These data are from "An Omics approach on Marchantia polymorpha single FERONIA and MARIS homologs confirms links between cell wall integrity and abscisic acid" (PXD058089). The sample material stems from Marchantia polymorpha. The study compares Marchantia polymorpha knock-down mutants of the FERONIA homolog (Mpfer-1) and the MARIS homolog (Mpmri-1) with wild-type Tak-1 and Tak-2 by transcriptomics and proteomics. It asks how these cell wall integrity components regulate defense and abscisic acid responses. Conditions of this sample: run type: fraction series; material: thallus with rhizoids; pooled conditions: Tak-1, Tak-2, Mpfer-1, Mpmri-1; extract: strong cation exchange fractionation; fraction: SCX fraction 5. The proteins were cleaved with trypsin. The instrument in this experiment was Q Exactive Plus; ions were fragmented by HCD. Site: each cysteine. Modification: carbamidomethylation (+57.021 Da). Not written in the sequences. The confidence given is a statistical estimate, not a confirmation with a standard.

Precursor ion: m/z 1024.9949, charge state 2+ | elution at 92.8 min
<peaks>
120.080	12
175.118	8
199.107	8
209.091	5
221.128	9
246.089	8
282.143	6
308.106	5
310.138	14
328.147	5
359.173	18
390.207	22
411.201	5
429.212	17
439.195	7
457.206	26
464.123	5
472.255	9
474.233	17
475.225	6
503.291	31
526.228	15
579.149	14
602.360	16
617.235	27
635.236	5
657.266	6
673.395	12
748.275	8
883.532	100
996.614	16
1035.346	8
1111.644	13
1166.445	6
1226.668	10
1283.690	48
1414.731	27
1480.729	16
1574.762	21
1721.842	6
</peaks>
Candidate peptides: {"EPTFCMGDDIPLAVLSQR": "99%"}
Error: +2.2 ppm; Share of listed intensity explained: 74%; Cleavages seen: 13 of 17; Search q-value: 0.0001; From protein: glutamate synthase (ferredoxin) (AXG93_3217s1470, A0A176VWF3); Position in protein: 600-617; Taxon: Marchantia polymorpha; Measured neutral mass: 2047.975 Da
Ions assigned: immonium F (120.080), y(1) (175.118), a(2) (199.107), b(2)-18 (209.091), FC internal (308.106), b(3)-18 (310.138), b(3) (328.147), y(3) (390.207), b(4)-18 (457.206), CMGD internal (464.123), y(4) (503.291), y(5) (602.360), b(5)-18 (617.235), y(6) (673.395), b(6)-18 (748.275), y(8) (883.532), y(9) (996.614), b(9)-18 (1035.346), y(10) (1111.644), b(10) (1166.445), y(11) (1226.668), y(12) (1283.690), y(13) (1414.731), y(14) (1574.762), y(15) (1721.842)